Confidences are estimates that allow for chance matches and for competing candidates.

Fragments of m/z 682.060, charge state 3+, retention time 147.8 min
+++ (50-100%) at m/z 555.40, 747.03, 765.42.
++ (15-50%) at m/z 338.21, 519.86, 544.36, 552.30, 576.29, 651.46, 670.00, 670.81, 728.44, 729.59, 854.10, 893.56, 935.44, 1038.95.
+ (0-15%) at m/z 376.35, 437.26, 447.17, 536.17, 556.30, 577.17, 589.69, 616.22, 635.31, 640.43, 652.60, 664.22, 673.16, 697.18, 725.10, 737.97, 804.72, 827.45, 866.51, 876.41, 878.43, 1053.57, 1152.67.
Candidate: (+229.16)-LLVPLTDGLQNVDVYR
Conf.: 99%
Also possible: none close
Modifications: a TMT 6/10/11-plex tag on the N-terminus; Calculated mass: 2043.1567 Da; Share of listed intensity explained: 70%; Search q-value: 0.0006; Source protein: DNA double-strand break repair Rad50 ATPase (PAPYR_7345, A0ABQ8UIM0); Neutral mass: 2043.158 Da
Peak assignments: 747.03 (b_12²⁺); 555.40 (b_3); 765.42 (y_6); 552.30 (y_4); 854.10 (b_14²⁺); 893.56 (y_7); 338.21 (y_2); 935.44 (b_15²⁺); 519.86 (b_8²⁺); 576.29 (b_9²⁺); 651.46 (y_5); 640.43 (y_11²⁺ or b_10²⁺); 447.17 (y_7²⁺); 804.72 (b_13²⁺); 697.18 (y_12²⁺); 876.41 (y_7-NH3); 866.51 (b_6); 737.97 (b_12-H2O²⁺); 589.69 (y_10²⁺); 556.30 (b_3 M+1); 437.26 (y_3)

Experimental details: Source organism: Paratrimastix pyriformis. Sample conditions: material: cells; tmt channels: differential centrifugation subcellular fractions (LOPIT). Peptides were generated by digestion with trypsin. Fragmentation by CID; spectra measured on Orbitrap Fusion. Low-resolution MS/MS; allow 0.5 m/z on fragment masses.